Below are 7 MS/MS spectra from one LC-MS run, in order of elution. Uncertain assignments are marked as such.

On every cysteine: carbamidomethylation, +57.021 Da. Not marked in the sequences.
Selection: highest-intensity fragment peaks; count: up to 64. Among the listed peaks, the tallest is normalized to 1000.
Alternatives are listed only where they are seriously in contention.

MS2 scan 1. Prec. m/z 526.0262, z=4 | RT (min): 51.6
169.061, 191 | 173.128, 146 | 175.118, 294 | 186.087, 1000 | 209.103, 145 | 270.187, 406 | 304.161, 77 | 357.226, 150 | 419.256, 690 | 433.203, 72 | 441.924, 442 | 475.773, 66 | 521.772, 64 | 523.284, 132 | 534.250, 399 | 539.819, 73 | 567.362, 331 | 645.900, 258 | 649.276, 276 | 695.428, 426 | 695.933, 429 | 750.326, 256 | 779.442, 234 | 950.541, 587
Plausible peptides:
#1 SLRPLPDKHHGLTDTEQ(deam)R [0.99]
Modifications: deamidation on Q17
Chemical formula: C89H145N29O30
Bonds covered: 9 of 17
Order not fixed by the main ion series: S1-R3, P4-L5, P6-D7, K8-L12
Annotated peaks:
169.061, 191 (?) | 173.128, 146 (a(2)) | 175.118, 294 (y(1)) | 186.087, 1000 (?) | 209.103, 145 (?) | 270.187, 406 (?) | 304.161, 77 (y(2)) | 357.226, 150 (b(3)) | 419.256, 690 (?) | 433.203, 72 (y(3)) | 441.924, 442 (?) | 475.773, 66 (?) | 521.772, 64 (precursor-NH3++++) | 523.284, 132 (b(14)+++) | 534.250, 399 (y(4)) | 539.819, 73 (?) | 567.362, 331 (b(5)) | 645.900, 258 (?) | 649.276, 276 (y(5)) | 695.428, 426 (?) | 695.933, 429 (?) | 750.326, 256 (y(6)) | 779.442, 234 (b(7)) | 950.541, 587 (?)

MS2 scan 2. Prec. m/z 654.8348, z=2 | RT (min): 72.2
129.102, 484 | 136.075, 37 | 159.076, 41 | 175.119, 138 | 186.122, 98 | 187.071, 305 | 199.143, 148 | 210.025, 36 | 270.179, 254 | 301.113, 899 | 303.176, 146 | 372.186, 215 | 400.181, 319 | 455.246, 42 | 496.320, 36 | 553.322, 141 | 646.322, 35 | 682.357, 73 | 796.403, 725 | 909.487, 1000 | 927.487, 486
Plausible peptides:
#1 DANVINQ(deam)HIQR [0.90]
#2 DANVIN(deam)QHIQR [0.10]
Same sequence; the site is what is uncertain.
Modifications: deamidation on Q7
Chemical formula: C54H89N19O19
Bonds covered: 8 of 10
Order not fixed by the main ion series: D1-A2, H8-I9
Annotated peaks (first sequence):
129.102, 484 (?) | 136.075, 37 (?) | 159.076, 41 (a(2)) | 175.119, 138 (y(1)) | 186.122, 98 (?) | 187.071, 305 (b(2)) | 199.143, 148 (?) | 210.025, 36 (?) | 270.179, 254 (?) | 301.113, 899 (b(3)) | 303.176, 146 (y(2)) | 372.186, 215 (a(4)) | 400.181, 319 (b(4)) | 455.246, 42 (y(7)++) | 496.320, 36 (?) | 553.322, 141 (y(4)) | 646.322, 35 (precursor-NH3++) | 682.357, 73 (y(5)) | 796.403, 725 (y(6)) | 909.487, 1000 (y(7)) | 927.487, 486 (?)

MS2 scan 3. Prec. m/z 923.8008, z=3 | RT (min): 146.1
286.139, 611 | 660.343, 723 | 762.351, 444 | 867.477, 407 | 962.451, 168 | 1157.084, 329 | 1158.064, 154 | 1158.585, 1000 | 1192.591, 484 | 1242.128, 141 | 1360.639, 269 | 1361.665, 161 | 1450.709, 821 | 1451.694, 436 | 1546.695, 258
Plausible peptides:
#1 GEVVASTFDEPPTRHVQVAEMVIEK picked at isotope +1 [0.60]
Annotated peaks:
286.139, 611 (b(3)) | 660.343, 723 (?) | 762.351, 444 (?) | 867.477, 407 (y(15)++) | 962.451, 168 (?) | 1157.084, 329 (y(20)++) | 1158.064, 154 (?) | 1158.585, 1000 (?) | 1192.591, 484 (y(21)++) | 1242.128, 141 (y(22)++) | 1360.639, 269 (?) | 1361.665, 161 (?) | 1450.709, 821 (?) | 1451.694, 436 (?) | 1546.695, 258 (?)

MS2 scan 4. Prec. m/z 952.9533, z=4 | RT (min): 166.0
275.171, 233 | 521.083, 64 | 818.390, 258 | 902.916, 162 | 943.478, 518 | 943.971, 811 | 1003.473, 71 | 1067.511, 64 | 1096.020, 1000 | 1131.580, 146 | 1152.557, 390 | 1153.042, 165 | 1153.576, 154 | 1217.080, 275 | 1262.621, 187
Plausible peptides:
#1 MLMGKEQPDSGSIEIGETVQLACVDQSREDLDGAK picked at isotope +2 [0.60]
Annotated peaks:
275.171, 233 (y(3)) | 521.083, 64 (?) | 818.390, 258 (b(7)) | 902.916, 162 (?) | 943.478, 518 (?) | 943.971, 811 (?) | 1003.473, 71 (?) | 1067.511, 64 (y(19)++) | 1096.020, 1000 (y(20)++) | 1131.580, 146 (?) | 1152.557, 390 (y(21)++) | 1153.042, 165 (?) | 1153.576, 154 (?) | 1217.080, 275 (y(22)++) | 1262.621, 187 (?)

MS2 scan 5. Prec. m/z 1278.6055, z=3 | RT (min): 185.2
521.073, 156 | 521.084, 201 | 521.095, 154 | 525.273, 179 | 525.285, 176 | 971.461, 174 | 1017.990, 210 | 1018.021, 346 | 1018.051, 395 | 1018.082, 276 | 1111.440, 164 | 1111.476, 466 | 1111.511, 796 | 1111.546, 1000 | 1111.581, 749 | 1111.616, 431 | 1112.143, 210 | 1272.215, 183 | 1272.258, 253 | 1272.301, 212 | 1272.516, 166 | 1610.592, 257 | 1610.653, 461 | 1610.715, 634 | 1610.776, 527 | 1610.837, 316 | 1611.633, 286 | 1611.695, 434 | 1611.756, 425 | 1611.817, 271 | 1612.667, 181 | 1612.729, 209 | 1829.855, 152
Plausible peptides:
#1 GVRPDMVTDQTSAHDPLNGYLPAGWTWEQYRDR picked at isotope +2 [0.60]
Annotated peaks:
521.073, 156 (?) | 521.084, 201 (?) | 521.095, 154 (?) | 525.273, 179 (b(5)) | 525.285, 176 (?) | 971.461, 174 (b(9)) | 1017.990, 210 (?) | 1018.021, 346 (?) | 1018.051, 395 (?) | 1018.082, 276 (?) | 1111.440, 164 (?) | 1111.476, 466 (?) | 1111.511, 796 (?) | 1111.546, 1000 (y(18)++) | 1111.581, 749 (?) | 1111.616, 431 (?) | 1112.143, 210 (?) | 1272.215, 183 (?) | 1272.258, 253 (precursor-NH3+++) | 1272.301, 212 (?) | 1272.516, 166 (?) | 1610.592, 257 (?) | 1610.653, 461 (?) | 1610.715, 634 (b(15)) | 1610.776, 527 (?) | 1610.837, 316 (?) | 1611.633, 286 (?) | 1611.695, 434 (?) | 1611.756, 425 (?) | 1611.817, 271 (?) | 1612.667, 181 (?) | 1612.729, 209 (?) | 1829.855, 152 (y(31)-NH3++)

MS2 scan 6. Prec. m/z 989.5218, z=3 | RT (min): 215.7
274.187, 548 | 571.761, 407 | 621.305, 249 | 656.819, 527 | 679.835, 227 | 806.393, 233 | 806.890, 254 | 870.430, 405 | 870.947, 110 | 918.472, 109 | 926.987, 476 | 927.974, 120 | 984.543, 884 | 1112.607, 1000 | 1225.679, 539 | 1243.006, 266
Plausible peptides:
#1 ARDEEYVHAAVALADKLGAPLVATNDVR picked at isotope +2 [0.90]
Modifications: none
Chemical formula: C129H210N38O42
Bonds covered: 8 of 27
Order not fixed by the main ion series: A1-A10, L13-D15, G18-A19, P20-D26, V27-R28
Annotated peaks:
274.187, 548 (y(2)) | 571.761, 407 (b(10)++) | 621.305, 249 (b(11)++) | 656.819, 527 (b(12)++) | 679.835, 227 (?) | 806.393, 233 (b(15)++) | 806.890, 254 (b(15)++ isotope) | 870.430, 405 (b(16)++) | 870.947, 110 (?) | 918.472, 109 (b(17)-NH3++) | 926.987, 476 (b(17)++) | 927.974, 120 (?) | 984.543, 884 (y(9)) | 1112.607, 1000 (y(11)) | 1225.679, 539 (y(12)) | 1243.006, 266 (?)

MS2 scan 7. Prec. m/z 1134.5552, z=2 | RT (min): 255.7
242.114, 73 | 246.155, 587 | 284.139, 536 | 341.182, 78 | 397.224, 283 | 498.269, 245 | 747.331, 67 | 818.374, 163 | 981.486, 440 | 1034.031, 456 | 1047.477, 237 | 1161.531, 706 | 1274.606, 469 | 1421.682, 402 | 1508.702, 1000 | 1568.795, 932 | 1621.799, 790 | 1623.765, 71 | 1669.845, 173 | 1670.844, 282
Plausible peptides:
#1 AFSPGSVLSFLNTQAAWEDAR picked at isotope +1 [0.99]
Modifications: none
Chemical formula: C102H151N27O32
Bonds covered: 10 of 20
Order not fixed by the main ion series: A1-S3, P4-V7, T13-Q14, A16-D19, A20-R21
Annotated peaks:
242.114, 73 (int SPG) | 246.155, 587 (y(2)) | 284.139, 536 (?) | 341.182, 78 (int PGSV) | 397.224, 283 (?) | 498.269, 245 (?) | 747.331, 67 (y(6)) | 818.374, 163 (y(7)) | 981.486, 440 (y(18)++) | 1034.031, 456 (?) | 1047.477, 237 (y(9)) | 1161.531, 706 (y(10)) | 1274.606, 469 (y(11)) | 1421.682, 402 (y(12)) | 1508.702, 1000 (y(13)) | 1568.795, 932 (?) | 1621.799, 790 (y(14)) | 1623.765, 71 (?) | 1669.845, 173 (?) | 1670.844, 282 (?)

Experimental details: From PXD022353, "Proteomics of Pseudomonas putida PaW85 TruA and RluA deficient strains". The sample analysed here came from Pseudomonas putida KT2440. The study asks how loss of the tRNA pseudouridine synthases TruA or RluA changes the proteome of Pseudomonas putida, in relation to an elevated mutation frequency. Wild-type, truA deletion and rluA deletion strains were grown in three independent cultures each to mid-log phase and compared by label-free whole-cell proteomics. Recorded for this sample: strain: PaW85 (KT2440 isogenic); material: whole cells; genotype: truA deletion; medium: M9 glucose + casamino acids; time: mid-log phase. Proteolytic enzyme: trypsin. Data acquired on LTQ Orbitrap XL.